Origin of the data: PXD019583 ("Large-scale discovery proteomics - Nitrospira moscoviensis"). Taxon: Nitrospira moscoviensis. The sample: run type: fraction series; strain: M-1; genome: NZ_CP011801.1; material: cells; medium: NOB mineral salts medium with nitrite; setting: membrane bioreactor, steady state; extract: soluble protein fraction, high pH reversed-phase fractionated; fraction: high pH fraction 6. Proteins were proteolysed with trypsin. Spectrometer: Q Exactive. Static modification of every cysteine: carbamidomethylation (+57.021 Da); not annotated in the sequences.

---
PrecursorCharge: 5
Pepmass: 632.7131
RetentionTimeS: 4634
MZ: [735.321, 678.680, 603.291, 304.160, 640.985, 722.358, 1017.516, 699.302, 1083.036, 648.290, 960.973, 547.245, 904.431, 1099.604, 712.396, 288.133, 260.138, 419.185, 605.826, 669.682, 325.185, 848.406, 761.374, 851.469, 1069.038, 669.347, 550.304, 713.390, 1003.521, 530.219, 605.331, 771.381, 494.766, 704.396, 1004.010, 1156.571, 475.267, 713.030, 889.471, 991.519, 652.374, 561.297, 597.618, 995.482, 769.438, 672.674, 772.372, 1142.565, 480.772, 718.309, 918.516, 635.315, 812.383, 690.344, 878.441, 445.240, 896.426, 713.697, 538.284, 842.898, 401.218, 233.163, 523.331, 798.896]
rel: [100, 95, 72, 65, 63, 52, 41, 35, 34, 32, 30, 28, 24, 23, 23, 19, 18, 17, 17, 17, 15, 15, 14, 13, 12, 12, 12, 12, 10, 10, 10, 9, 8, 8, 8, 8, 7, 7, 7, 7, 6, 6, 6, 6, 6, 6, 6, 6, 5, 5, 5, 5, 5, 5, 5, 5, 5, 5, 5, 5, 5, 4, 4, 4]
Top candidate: RLPGVEQAHSCFGRPDIIMFISTQDER [secure]
Modified residues: only the fixed ones; Cleavages seen: 15 of 26; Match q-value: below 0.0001; Protein: Putative Regulator protein, AsnC family (NITMOv2_2239, A0A0K2GCH1); Residues: 25-51; Species: Nitrospira moscoviensis; Observed mass: 3158.529 Da; Order not fixed by the main ion series: R1-V5, Q7-A8, C11-D16, E26-R27
Assigned peaks:
304.16,y2
419.19,y3
494.77,b9 2+
523.33,b5
530.22,y4-NH3
538.28,b10 2+
547.25,y4
603.29,b16 3+
640.99,b17 3+
648.29,y5
652.37,b6
678.68,b18 3+
722.36,b19 3+
735.32,y6
771.38,b20 3+
848.41,y7
851.47,b8
904.43,b16 2+
960.97,b17 2+
995.48,y8
1017.52,b18 2+
1083.04,b19 2+
1156.57,b20 2+